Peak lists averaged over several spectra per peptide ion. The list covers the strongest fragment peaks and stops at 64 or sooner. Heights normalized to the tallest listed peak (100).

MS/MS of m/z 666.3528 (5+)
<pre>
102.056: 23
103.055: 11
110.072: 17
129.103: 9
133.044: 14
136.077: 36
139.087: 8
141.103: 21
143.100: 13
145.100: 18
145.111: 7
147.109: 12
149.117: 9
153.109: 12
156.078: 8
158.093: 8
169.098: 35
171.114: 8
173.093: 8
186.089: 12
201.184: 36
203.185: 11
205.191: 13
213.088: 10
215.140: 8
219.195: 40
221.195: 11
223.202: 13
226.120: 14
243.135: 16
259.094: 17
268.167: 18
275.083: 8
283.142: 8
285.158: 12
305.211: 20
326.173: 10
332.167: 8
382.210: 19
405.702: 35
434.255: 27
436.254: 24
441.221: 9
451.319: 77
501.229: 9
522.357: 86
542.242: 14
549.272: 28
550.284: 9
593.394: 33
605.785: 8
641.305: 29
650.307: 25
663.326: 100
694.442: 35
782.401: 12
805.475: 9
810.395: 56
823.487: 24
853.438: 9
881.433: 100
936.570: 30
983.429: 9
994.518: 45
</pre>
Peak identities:
- y1+, 451.319
- y2+, 522.357
- y3+, 593.394
- y4+, 694.442
- y5+, 823.487
- y6+, 936.570
- b1+, 434.255
- b3+, 663.326
- b4+, 810.395
- b5+, 881.433
- b6+, 994.518
- y5-H2O+, 805.475
- a4+, 782.401
- a5+, 853.438
- int(PA-CO), 141.103
- int(TA-CO), 145.100
- int(NA-CO), 158.093
- int(PA), 169.098
- int(AV), 171.114
- int(TA), 173.093
- int(NA), 186.089
- int(LE-CO), 215.140
- int(LE), 243.135
- int(PAV), 268.167
- int(NC[+57.0215]), 275.083
- int(AVN), 285.158
- int(PAVN), 382.210
- int(PAVNC[+57.0215]), 542.242
- int(PAVNC[+57.0215]V), 641.305
- imm. E, 102.056
- imm. C(cam), 133.044
- intact tag, 305.211
Putative peptide: [+304.2054]-EN[+0.9840]NFALPAVNC[+57.0215]VGTDSINAVLETAAK[+304.2054] (0.75); or [+304.2054]-ENN[+0.9840]FALPAVNC[+57.0215]VGTDSINAVLETAAK[+304.2054] (0.15)
Too few site-determining ions to place the modification firmly.
Source protein: Fructose-bisphosphate aldolase class 2 (fbaA, P0AB71); Residues: 27-52; Species: Escherichia coli

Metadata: The sample was prepared from Escherichia coli. Fragment ions were generated by HCD.